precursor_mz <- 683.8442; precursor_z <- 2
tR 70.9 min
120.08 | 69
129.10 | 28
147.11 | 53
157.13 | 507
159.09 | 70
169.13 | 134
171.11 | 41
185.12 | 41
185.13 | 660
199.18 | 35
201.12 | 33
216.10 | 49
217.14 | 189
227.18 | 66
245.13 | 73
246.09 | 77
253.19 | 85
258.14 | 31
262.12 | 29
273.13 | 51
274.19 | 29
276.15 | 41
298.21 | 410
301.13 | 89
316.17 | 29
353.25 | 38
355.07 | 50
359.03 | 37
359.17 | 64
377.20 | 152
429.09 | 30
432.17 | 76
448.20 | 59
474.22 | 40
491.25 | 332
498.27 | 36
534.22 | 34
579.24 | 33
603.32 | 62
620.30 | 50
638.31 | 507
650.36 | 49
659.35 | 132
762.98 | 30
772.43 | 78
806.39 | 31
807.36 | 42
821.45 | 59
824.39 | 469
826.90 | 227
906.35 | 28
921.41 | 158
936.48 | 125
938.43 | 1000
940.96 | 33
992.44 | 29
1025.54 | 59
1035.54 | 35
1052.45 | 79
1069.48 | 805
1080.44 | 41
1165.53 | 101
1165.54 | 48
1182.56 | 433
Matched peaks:
147.11	y1+ +K
276.15	y2+ +E
377.20	y3+ +T
491.25	y4+ +N
638.31	y5+ +F
824.39	y6+ +W
938.43	y7+ +N
1069.48	y8+ +M
1182.56	y9+ +L
185.13	b2+ +AL
298.21	b3+ +L
129.10	y1-H2O+
258.14	y2-H2O+
474.22	y4-NH3+
620.30	y5-H2O+
806.39	y6-H2O+
807.36	y6-NH3+
921.41	y7-NH3+
1052.45	y8-NH3+
1165.54	y9-NH3+
157.13	a2+
199.18	internal LL-CO
216.10	internal NT
217.14	internal LM-CO
227.18	internal LL
245.13	internal LM
246.09	internal MN
262.12	internal FN
273.13	internal NW-CO
301.13	internal NW
359.17	internal LMN
432.17	internal MNW
448.20	internal NWF
579.24	internal MNWF
120.08	immonium F
159.09	immonium W
Possible sequences:
#1 ALLMNWFNTEK (99%)
Mods: none; Molecular formula: C63H95N15O17S; Mass error: -0.9 ppm; Intensity explained: 80%; Bonds covered: 9 of 10; Neutral mass: 1365.674 Da

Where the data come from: The sample under study is from Staphylococcus aureus. Insoluble protein fraction digested with trypsin by microwave-assisted digestion (60°C, 30 min), dried, dissolved in 0.1% formic acid; nanoAcquity UPLC coupled to Q Exactive, HCD fragmentation. The sample: extract: insoluble protein fraction, trypsin digest. Proteins were proteolysed with trypsin. Note that the instrument was Q Exactive.